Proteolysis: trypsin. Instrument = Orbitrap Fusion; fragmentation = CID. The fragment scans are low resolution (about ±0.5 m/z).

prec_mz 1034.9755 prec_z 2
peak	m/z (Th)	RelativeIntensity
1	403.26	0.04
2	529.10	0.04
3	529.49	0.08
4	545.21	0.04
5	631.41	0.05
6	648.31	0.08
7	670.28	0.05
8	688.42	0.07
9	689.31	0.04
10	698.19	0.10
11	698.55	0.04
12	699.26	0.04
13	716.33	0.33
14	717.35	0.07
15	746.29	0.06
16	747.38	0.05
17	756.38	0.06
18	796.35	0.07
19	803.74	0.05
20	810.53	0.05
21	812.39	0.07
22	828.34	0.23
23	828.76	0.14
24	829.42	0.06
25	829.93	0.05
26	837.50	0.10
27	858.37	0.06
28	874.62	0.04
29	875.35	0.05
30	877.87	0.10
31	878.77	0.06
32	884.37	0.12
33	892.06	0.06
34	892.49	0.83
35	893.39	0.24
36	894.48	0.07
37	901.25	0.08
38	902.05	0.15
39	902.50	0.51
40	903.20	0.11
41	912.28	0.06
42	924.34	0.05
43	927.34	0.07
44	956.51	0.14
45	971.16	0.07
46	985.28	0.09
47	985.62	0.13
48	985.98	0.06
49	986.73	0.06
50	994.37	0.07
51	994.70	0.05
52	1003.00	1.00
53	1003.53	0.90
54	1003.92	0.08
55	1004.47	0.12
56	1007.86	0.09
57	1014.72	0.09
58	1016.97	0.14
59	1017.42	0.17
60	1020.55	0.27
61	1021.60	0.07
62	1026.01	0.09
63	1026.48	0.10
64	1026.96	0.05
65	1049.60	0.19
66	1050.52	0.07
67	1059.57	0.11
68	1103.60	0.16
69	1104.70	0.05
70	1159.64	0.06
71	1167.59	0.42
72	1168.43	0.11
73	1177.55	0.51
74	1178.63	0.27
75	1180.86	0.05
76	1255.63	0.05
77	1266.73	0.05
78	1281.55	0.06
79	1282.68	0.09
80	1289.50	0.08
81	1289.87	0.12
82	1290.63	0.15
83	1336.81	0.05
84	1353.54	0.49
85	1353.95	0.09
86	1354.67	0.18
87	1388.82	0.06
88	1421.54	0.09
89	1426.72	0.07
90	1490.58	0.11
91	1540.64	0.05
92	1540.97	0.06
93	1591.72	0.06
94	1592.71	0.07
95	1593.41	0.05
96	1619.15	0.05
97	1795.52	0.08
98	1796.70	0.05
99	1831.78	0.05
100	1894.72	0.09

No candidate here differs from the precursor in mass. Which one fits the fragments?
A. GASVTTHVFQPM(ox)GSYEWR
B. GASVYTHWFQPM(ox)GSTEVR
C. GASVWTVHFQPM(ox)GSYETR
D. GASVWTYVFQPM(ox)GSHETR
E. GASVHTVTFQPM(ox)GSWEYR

B.

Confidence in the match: very strong
Peak identities: 1003.53 [y9-NH3], 892.49 [y8], 902.50 [b8], 1177.55 [b10], 1353.54 [y11], 1167.59 [y10], 716.33 [b7], 1020.55 [y9], 1178.63 [b10 isotope], 893.39 [y8 isotope], 1049.60 [b9], 884.37 [b8-H2O], 1490.58 [y12], 1168.43 [y10 isotope], 877.87 [y14 2+], 1026.01 [parent-H2O 2+], 1421.54 [b12], 648.31 [y6], 971.16 [y16 2+], 1050.52 [b9 isotope], 688.42 [a7], 717.35 [b7 isotope], 1159.64 [b10-H2O], 1591.72 [y13], 875.35 [y8-NH3], 631.41 [y6-NH3], 403.26 [y3]